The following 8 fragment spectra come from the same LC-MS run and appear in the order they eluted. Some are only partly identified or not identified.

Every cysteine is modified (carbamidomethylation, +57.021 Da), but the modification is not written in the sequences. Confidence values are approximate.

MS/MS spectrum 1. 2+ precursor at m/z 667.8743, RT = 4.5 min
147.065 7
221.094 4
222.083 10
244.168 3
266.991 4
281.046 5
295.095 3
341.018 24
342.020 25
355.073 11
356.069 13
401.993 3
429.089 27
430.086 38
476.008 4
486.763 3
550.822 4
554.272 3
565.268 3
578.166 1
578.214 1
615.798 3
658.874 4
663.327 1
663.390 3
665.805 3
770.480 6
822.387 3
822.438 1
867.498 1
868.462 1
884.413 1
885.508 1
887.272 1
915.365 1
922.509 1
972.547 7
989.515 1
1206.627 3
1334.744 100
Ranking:
  SFKSDKEIRPK (prob. 90%)
PTMs: none
Molecular formula: C59H99N17O18
Mass error: -1.0 ppm
Identified fragments:
244.168	y2
770.480	y6
885.508	y7
972.547	y8
550.822	y9²⁺
565.268	b5
822.387	b7
867.498	y7-H2O
658.874	p-H2O²⁺
1334.744	p

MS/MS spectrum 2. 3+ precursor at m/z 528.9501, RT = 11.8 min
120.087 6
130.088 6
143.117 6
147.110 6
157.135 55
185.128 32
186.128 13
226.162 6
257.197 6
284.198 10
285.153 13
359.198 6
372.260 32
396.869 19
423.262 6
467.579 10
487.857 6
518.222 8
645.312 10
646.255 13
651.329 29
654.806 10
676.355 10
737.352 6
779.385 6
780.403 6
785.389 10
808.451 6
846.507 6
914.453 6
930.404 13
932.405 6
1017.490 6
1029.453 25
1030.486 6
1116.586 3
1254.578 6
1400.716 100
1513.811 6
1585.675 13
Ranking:
  AIVNAVTHYEDPKK (prob. 99%)
PTMs: none
Molecular formula: C71H113N19O22
Mass error: -1.4 ppm
Identified fragments:
372.260	y3
779.385	y6
1017.490	y8
1116.586	y9
651.329	y11²⁺
1400.716	y12
467.579	y12³⁺
1513.811	y13
185.128	b2
284.198	b3
130.088	y1-NH3
257.197	y2-H2O
157.135	a2
285.153	int VNA

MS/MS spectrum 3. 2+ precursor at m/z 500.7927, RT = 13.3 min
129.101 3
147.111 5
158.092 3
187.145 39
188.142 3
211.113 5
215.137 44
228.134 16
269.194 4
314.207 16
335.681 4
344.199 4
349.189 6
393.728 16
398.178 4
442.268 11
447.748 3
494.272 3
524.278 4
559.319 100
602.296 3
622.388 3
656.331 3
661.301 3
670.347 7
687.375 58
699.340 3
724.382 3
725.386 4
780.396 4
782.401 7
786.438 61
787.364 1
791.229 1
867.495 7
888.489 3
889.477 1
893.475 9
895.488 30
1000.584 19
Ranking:
  TLVQPLSSR (prob. 98%)
PTMs: none
Molecular formula: C43H77N13O14
Mass error: -0.4 ppm
Identified fragments:
349.189	y3
559.319	y5
687.375	y6
344.199	y6²⁺
786.438	y7
393.728	y7²⁺
215.137	b2
314.207	b3
442.268	b4
158.092	y1-NH3
670.347	y6-NH3
335.681	y6-NH3²⁺
187.145	a2
1000.584	p
228.134	int VQ

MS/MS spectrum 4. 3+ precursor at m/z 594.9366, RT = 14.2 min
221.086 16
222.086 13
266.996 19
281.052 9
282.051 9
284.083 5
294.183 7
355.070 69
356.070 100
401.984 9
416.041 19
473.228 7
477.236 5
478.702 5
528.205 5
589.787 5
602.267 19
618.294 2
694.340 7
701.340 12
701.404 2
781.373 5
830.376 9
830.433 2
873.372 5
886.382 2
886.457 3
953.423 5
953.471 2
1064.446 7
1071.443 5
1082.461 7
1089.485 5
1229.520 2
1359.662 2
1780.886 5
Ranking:
  RMGQEVEGDSVGDEFK (prob. 90%)
PTMs: none
Molecular formula: C73H115N21O29S
Mass error: -0.6 ppm
Identified fragments:
294.183	y2
694.340	y6
781.373	y7
953.423	y9
1082.461	y10
473.228	b4
602.267	b5
701.340	b6
830.376	b7
1064.446	y10-H2O
1071.443	b10-H2O

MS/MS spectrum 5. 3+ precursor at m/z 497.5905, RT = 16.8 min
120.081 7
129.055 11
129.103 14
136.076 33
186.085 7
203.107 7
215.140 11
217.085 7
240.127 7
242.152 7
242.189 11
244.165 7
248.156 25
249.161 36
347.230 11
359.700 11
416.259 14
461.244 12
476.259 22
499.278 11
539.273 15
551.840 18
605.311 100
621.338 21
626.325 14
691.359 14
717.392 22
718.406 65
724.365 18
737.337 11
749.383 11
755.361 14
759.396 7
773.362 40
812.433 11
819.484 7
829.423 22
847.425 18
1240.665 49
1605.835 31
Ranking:
  EKLDASEIEEVTK (prob. 90%)
PTMs: none
Molecular formula: C63H107N15O26
Mass error: -1.0 ppm
Identified fragments:
248.156	y2
347.230	y3
605.311	y5
718.406	y6
359.700	y6²⁺
847.425	y7
773.362	b7
129.103	y1-H2O
829.423	y7-H2O
539.273	b5-H2O
626.325	b6-H2O
755.361	b7-H2O

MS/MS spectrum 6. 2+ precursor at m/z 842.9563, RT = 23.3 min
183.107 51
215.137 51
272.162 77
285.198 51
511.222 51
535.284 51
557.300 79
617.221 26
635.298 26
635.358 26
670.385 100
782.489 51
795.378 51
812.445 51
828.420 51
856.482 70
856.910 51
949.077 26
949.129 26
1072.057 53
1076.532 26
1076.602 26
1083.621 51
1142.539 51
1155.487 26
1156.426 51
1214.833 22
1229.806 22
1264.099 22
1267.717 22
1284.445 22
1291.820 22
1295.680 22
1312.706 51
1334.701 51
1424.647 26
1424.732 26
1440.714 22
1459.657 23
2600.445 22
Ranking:
  TIGAMQNLSVLPNAQK (prob. 90%)
PTMs: none
Molecular formula: C72H125N21O23S
Mass error: +0.2 ppm
Identified fragments:
557.300	y5
670.385	y6
856.482	y8
1083.621	y10
215.137	b2
272.162	b3

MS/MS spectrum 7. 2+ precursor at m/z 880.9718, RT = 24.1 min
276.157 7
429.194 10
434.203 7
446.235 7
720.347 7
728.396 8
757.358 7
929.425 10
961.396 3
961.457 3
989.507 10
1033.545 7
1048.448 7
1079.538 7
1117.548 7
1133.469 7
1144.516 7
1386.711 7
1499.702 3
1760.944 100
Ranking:
  IRESIEPLTEAFVEK (prob. 60%)
Identified fragments:
276.157	y2
1033.545	y9
728.396	b6
1386.711	b12
1760.944	p

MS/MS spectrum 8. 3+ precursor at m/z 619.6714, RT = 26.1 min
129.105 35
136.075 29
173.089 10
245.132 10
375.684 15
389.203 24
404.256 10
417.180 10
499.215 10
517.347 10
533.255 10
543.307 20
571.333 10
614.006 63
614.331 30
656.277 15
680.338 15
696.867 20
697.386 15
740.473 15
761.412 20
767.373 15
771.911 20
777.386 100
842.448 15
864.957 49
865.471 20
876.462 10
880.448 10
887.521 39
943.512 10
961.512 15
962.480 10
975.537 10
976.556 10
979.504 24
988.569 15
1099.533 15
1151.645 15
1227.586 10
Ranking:
  KSVLDYYTEQLIKEK (prob. 99%)
PTMs: none
Molecular formula: C85H137N19O27
Mass error: -0.4 ppm
Identified fragments:
404.256	y3
887.521	y7
988.569	y8
1151.645	y9
771.911	y12²⁺
864.957	y14²⁺
543.307	b5
1099.533	b9
1227.586	b10
740.473	y6-H2O
614.006	p-NH3³⁺
136.075	immonium Y

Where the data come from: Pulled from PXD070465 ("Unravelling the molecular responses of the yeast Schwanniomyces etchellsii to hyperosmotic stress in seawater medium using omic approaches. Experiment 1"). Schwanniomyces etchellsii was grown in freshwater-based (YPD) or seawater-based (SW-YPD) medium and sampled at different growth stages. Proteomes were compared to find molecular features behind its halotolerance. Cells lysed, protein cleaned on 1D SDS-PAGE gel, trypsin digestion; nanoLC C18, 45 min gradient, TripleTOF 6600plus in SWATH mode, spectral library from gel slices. Conditions of this sample: organism: Schwanniomyces etchellsii; strain: CECT 11406; material: yeast cells. Proteolysis was carried out with trypsin. Instrument = TripleTOF 6600+.